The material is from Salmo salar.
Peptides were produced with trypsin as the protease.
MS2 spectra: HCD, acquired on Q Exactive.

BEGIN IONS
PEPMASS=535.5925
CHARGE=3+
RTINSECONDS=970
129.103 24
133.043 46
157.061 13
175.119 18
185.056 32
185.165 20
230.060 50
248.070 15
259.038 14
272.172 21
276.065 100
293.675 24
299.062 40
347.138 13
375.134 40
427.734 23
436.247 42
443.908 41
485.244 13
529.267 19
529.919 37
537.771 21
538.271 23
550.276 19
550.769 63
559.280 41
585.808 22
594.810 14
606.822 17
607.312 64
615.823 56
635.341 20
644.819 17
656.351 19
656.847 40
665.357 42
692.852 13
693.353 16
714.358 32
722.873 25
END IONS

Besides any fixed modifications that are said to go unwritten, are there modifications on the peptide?
Yes; carbamidomethylation on C1.

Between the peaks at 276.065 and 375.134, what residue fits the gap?
Between the peaks lies a gap of 99.069, matching valine (V), for which the residue mass is 99.068.

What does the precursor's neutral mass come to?
1603.756 Da, obtained as 3 × (m/z − 1.00728).

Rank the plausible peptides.
C[Carbamidomethyl]DVIMDRETGRPR
Estimated confidence: very strong, 99%

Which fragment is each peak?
{"133.043": "a1+", "175.119": "y1+", "248.070": "a2+", "272.172": "y2+", "276.065": "b2+", "293.675": "y5++", "347.138": "a3+", "375.134": "b3+", "427.734": "y7-NH3++", "436.247": "y7++", "443.908": "y11+++", "485.244": "y8-NH3++", "529.919": "prec-NH3+++", "550.276": "y9-H2O++", "550.769": "y9-NH3++", "559.280": "y9++", "606.822": "y10-H2O++", "607.312": "y10-NH3++", "615.823": "y10++", "656.351": "y11-H2O++", "656.847": "y11-NH3++", "665.357": "y11++", "714.358": "y12-NH3++", "722.873": "y12++"}